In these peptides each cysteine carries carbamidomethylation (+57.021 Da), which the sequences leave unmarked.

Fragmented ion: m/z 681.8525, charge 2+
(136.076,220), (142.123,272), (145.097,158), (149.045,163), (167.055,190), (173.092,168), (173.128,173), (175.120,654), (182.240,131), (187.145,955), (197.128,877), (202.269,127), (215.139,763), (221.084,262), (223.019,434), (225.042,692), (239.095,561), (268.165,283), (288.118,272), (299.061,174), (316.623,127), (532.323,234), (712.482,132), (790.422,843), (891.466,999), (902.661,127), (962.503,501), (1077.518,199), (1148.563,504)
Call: LTADATGSNPFLR
Match confidence: confident, 99%
Close rivals: nothing close
PTMs: none
Error: -2.6 ppm
Bonds covered: 7 of 12
Order not shown by the fragments: L1-T2, G7-N9, P10-L12
Fragment matches:
(136.076,220) <none>, (142.123,272) <none>, (145.097,158) <internal-TA-CO>, (149.045,163) <none>, (167.055,190) <none>, (173.092,168) <internal-TA>, (173.128,173) <none>, (175.120,654) <y1+>, (182.240,131) <none>, (187.145,955) <a2+>, (197.128,877) <b2-H2O+>, (202.269,127) <none>, (215.139,763) <b2+>, (221.084,262) <none>, (223.019,434) <none>, (225.042,692) <none>, (239.095,561) <none>, (268.165,283) <b3-H2O+>, (288.118,272) <internal-TAD>, (299.061,174) <none>, (316.623,127) <none>, (532.323,234) <y4+>, (712.482,132) <none>, (790.422,843) <y7+>, (891.466,999) <y8+>, (902.661,127) <none>, (962.503,501) <y9+>, (1077.518,199) <y10+>, (1148.563,504) <y11+>

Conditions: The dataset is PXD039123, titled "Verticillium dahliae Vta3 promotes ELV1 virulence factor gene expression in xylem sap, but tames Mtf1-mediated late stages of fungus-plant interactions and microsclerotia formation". The sample material stems from Verticillium dahliae JR2. The study examines how the transcription factor Vta3 of the tomato wilt fungus Verticillium dahliae controls virulence genes and the regulator Mtf1. For proteomics, GFP-Trap pull-downs from the wild type, a free-GFP strain and a Vta3-GFP strain tested whether Mtf1 co-purifies with Vta3. Proteins were proteolysed with trypsin. Note that the instrument was Q Exactive HF. Where isotope peaks gave a fragment's charge, it was converted to its singly charged m/z.